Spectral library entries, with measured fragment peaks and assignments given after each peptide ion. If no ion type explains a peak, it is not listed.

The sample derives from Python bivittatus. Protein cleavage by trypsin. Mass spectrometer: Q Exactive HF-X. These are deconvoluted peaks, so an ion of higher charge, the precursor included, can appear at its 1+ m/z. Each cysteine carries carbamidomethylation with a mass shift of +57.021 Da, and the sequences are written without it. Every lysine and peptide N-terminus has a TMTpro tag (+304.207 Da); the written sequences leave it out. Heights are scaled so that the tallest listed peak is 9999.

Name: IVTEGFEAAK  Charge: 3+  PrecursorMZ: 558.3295
115.087 <225> "int AA-CO"
120.081 <9999> "F immonium"
143.081 <154> "int AA"
169.061 <103> "int EG-H2O"
177.102 <1319> "int GF-CO"
187.071 <213> "int EG"
205.097 <631> "int GF"
213.087 <215> "int TE-H2O"
231.097 <193> "int TE"
249.123 <223> "int FE-CO"
261.682 <290> "y2 2+"
270.109 <101> "int TEG-H2O"
277.118 <875> "int FE"
288.119 <362> "int TEG"
305.214 <1222> "cleaved tag"
334.140 <282> "int EGF"
348.155 <116> "int FEA"
390.303 <541> "a1"
418.298 <2185> "b1"
451.320 <4782> "y1"
489.372 <118> "a2"
517.367 <2622> "b2"
522.357 <4492> "y2"
593.394 <3244> "y3"
600.404 <1770> "b3-H2O"
618.414 <1700> "b3"
704.427 <575> "y4-H2O"
719.462 <202> "a4"
722.437 <885> "y4"
729.446 <1241> "b4-H2O"
747.457 <1730> "b4"
786.468 <662> "b5-H2O"
804.479 <8544> "b5"
923.552 <609> "a6"
933.535 <159> "b6-H2O"
951.547 <1187> "b6"
1080.587 <292> "b7"
Estimated confidence: 0.99